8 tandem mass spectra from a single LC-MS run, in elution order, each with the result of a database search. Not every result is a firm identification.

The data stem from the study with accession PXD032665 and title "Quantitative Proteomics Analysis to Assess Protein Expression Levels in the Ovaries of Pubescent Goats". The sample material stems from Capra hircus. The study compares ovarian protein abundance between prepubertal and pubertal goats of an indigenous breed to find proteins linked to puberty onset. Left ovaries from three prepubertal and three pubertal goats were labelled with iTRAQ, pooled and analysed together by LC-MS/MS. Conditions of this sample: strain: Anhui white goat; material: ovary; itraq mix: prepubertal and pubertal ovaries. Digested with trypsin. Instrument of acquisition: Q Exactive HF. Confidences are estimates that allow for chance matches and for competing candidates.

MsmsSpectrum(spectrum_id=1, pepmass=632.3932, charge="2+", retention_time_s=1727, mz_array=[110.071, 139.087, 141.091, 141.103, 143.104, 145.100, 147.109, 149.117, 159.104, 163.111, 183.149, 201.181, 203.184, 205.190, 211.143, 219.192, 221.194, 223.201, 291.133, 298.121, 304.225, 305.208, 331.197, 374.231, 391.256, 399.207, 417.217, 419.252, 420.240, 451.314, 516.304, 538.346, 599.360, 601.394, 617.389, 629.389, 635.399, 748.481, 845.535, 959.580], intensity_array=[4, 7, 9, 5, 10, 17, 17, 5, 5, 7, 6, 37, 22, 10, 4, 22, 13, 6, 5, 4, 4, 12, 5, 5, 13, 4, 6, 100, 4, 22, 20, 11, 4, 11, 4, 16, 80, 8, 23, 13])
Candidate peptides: {"[iTRAQ8plex]-GGPLP[Oxidation]AK[iTRAQ8plex]": "30%"}
Neutral mass: 1262.772 Da
Peak identities: int PL-CO 183.149, int PL 211.143, cleaved tag 305.208, a2+ 391.256, b2+ 419.252, y1+ 451.314, b3+ 516.304, a4+ 601.394, y3-H2O+ 617.389, b4+ 629.389, y3+ 635.399, y4+ 748.481, y5+ 845.535

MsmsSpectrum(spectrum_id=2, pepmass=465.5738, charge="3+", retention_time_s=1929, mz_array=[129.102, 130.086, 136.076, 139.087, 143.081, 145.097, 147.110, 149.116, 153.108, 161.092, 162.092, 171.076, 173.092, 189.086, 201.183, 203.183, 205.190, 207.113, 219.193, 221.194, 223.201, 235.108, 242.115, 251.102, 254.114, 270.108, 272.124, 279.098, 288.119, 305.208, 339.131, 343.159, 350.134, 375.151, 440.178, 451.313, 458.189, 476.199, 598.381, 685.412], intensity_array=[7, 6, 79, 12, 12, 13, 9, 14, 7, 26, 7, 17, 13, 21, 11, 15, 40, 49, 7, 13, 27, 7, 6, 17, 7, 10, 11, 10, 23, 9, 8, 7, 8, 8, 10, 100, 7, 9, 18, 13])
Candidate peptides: {"TSTADYASFK[iTRAQ8plex]": "99%"}
Calculated mass: 1393.7032 Da; Matched intensity: 63%; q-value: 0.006; Neutral mass: 1393.700 Da
Peak identities: imm. Y 136.076, int TA-CO 145.097, a2+ 161.092, b2-H2O+ 171.076, int TA 173.092, b2+ 189.086, int YA-CO 207.113, int YA 235.108, int TAD-H2O 270.108, b3-H2O+ 272.124, int TAD 288.119, cleaved tag 305.208, b4-H2O+ 343.159, int ADY 350.134, y1+ 451.313, b5-H2O+ 458.189, b5+ 476.199, y2+ 598.381, y3+ 685.412

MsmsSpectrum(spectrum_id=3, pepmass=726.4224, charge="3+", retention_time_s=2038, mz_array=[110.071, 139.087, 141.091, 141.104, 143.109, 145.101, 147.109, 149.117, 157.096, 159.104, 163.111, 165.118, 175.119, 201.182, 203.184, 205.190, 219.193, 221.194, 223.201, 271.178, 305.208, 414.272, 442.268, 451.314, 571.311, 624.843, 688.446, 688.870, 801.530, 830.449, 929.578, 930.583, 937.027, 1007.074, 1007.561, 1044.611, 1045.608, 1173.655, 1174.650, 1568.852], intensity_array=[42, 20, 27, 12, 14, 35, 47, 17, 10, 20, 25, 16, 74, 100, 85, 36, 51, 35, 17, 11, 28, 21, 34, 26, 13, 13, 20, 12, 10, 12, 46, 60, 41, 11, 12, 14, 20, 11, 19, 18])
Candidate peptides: {"[iTRAQ8plex]-HEK[iTRAQ8plex]EDGAISTIVLR as its M+1 isotope": "99%"}
Calculated mass: 2175.2473 Da; Matched intensity: 36%; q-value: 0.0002; Protein: T-complex protein 1 subunit theta (CCT8, A0A452F2N4); Protein's organism: Capra hircus; Neutral mass: 2176.245 Da (M+1 peak)
Peak identities: imm. H 110.071, y1+ 175.119, y2-NH3+ 271.178, a1+ 414.272, b1+ 442.268, b2+ 571.311, y6+ 688.446, y7+ 801.530, b10-NH3++ 830.449, y9+ 929.578, y9+ isotope 930.583, y10+ 1044.611, y10+ isotope 1045.608, y11+ 1173.655, y11+ isotope 1174.650

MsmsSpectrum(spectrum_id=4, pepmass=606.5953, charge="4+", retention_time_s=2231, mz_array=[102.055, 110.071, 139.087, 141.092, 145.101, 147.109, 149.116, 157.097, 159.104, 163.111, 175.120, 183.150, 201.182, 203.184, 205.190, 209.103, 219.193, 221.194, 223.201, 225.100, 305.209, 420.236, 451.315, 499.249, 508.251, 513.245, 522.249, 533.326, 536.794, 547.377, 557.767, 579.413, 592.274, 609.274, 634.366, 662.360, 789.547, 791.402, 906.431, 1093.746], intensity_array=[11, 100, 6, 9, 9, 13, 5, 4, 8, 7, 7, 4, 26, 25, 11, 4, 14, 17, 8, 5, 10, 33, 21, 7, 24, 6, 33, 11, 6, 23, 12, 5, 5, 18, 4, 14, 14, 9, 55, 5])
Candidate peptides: {"[iTRAQ8plex]-DLEEDHACIPIK[iTRAQ8plex]K[iTRAQ8plex]": "99%"}
Calculated mass: 2422.3658 Da; Matched intensity: 61%; Protein: Elongation factor 2 (EEF2, A0A452EIR1); Protein's organism: Capra hircus; Neutral mass: 2422.352 Da
Peak identities: imm. E 102.055, imm. H 110.071, int HA 209.103, cleaved tag 305.209, b1+ 420.236, y1+ 451.315, b6-H2O++ 513.245, b6++ 522.249, b2+ 533.326, y4++ 547.377, b7++ 557.767, b8++ 609.274, a3+ 634.366, b3+ 662.360, b4+ 791.402, b5+ 906.431, y4+ 1093.746

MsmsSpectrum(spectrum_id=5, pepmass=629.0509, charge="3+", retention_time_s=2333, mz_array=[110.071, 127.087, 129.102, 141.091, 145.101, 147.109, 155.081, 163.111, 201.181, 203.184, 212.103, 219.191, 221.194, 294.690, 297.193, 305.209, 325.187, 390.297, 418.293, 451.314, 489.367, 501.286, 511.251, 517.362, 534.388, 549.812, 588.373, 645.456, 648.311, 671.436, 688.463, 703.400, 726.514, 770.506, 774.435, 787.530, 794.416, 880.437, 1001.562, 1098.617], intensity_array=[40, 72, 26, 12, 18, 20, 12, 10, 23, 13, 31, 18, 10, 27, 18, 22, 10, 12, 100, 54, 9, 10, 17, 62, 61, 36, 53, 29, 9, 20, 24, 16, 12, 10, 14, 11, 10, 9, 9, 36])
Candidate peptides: {"[iTRAQ8plex]-IRNPRGLE[Carbamidomethyl]HK[iTRAQ8plex]": "40%"}
Neutral mass: 1884.131 Da
Peak identities: imm. H 110.071, y2++ 294.690, cleaved tag 305.209, a1+ 390.297, b1+ 418.293, y1+ 451.314, y2+ 588.373, y3+ 774.435

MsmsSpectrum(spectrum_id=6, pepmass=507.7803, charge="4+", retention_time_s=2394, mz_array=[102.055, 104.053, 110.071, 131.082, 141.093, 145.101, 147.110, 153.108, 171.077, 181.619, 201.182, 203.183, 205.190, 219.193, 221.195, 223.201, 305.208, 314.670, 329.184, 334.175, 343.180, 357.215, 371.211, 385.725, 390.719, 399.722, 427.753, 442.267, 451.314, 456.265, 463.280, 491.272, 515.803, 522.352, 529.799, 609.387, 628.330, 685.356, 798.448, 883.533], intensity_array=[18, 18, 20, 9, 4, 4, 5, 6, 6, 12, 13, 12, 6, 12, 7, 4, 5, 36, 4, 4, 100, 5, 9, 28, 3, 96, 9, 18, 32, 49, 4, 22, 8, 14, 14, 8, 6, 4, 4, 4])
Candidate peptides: {"[iTRAQ8plex]-E[Carbamidomethyl]HGLIFMETSAK[iTRAQ8plex]": "75%"}
Neutral mass: 2027.092 Da
Peak identities: imm. E 102.055, imm. M 104.053, imm. H 110.071, cleaved tag 305.208, b2++ 314.670, b3-H2O++ 334.175, b3++ 343.180, b4-H2O++ 390.719, b4++ 399.722, y1+ 451.314, b5++ 456.265, a1+ 463.280, b1+ 491.272, y2+ 522.352, b6++ 529.799, y3+ 609.387, b2+ 628.330, b3+ 685.356, b4+ 798.448

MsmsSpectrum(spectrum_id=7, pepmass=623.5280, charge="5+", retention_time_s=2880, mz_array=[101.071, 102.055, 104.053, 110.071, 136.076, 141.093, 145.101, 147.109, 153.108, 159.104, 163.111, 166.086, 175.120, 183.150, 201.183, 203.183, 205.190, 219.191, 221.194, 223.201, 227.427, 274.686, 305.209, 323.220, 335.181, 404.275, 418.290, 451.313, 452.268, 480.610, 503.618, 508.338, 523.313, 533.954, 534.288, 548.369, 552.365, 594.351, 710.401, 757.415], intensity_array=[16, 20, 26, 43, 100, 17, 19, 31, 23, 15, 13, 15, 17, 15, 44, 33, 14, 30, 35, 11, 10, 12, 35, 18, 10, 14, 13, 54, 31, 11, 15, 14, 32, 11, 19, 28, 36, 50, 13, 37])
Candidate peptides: {"[iTRAQ8plex]-FAAYFQQGDMESN[Deamidated]GK[iTRAQ8plex]YITK[iTRAQ8plex] as its M+2 isotope": "65%"}
Neutral mass: 3112.604 Da (M+2 peak)
Peak identities: imm. Q 101.071, imm. E 102.055, imm. M 104.053, imm. Y 136.076, cleaved tag 305.209, y1+ 451.313, b2+ 523.313, y2+ 552.365, b3+ 594.351, b4+ 757.415

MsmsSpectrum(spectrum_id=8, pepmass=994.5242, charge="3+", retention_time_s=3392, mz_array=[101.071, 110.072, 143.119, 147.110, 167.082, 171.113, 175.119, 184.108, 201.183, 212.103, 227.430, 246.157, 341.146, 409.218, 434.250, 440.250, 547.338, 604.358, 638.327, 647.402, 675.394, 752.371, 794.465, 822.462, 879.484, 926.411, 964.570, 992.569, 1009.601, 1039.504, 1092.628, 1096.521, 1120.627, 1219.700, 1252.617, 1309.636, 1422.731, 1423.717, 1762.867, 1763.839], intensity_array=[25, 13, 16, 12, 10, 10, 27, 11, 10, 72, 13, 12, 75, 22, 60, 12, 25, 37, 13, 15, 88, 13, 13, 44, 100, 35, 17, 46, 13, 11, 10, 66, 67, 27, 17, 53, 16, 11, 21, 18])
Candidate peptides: {"[iTRAQ8plex]-ELGAFGLQVPNELGGVGLC[Propionamide]NTQYAR": "90%"}
Calculated mass: 2980.5383 Da; Matched intensity: 87%; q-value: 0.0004; Protein: Very long-chain specific acyl-CoA dehydrogenase, mitochondrial (ACADVL, A0A452G2D9); Protein's organism: Capra hircus; Neutral mass: 2980.551 Da
Peak identities: imm. Q 101.071, int LG-CO 143.119, int LG 171.113, y1+ 175.119, int PN-CO 184.108, int PN 212.103, y2+ 246.157, int PNE 341.146, y3+ 409.218, b1+ 434.250, b2+ 547.338, b3+ 604.358, y5+ 638.327, a4+ 647.402, b4+ 675.394, y6+ 752.371, b5+ 822.462, b6+ 879.484, y7+ 926.411, b7+ 992.569, y8+ 1039.504, y9+ 1096.521, b8+ 1120.627, b9+ 1219.700, y11+ 1252.617, y12+ 1309.636, y13+ 1422.731, y16+ 1762.867